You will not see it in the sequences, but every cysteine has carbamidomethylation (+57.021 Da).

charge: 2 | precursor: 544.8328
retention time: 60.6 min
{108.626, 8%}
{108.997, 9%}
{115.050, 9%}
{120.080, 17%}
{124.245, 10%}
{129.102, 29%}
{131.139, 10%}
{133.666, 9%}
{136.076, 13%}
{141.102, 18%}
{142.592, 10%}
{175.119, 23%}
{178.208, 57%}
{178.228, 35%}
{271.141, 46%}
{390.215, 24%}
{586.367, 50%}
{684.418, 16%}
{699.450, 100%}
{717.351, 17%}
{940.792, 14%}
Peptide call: FK[GG]LALINR
Assignment confidence: high
Modified residues: a diglycine remnant of ubiquitin on K2
Intensity explained: 41%
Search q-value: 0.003
Species: Homo sapiens
Residues whose order the peaks leave open: F1-K2, A4-N7
Fragment matches: 699.450 y6, 586.367 y5, 390.215 b2, 175.119 y1, 120.080 imm(F)

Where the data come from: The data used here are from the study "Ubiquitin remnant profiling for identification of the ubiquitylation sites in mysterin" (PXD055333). Derived from Homo sapiens. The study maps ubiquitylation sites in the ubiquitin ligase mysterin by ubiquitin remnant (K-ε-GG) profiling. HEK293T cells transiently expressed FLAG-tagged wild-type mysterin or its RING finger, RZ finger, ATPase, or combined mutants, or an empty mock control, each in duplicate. Experimental condition: strain: HEK293T; material: cells; genotype: mysterin RING finger and ATPase mutant (H4014N/K2426A/K2775A) overexpression; extract: K-ε-GG ubiquitin remnant peptide enrichment. Digestion protease: trypsin. The instrument in this experiment was Orbitrap Fusion Lumos; ions were fragmented by HCD.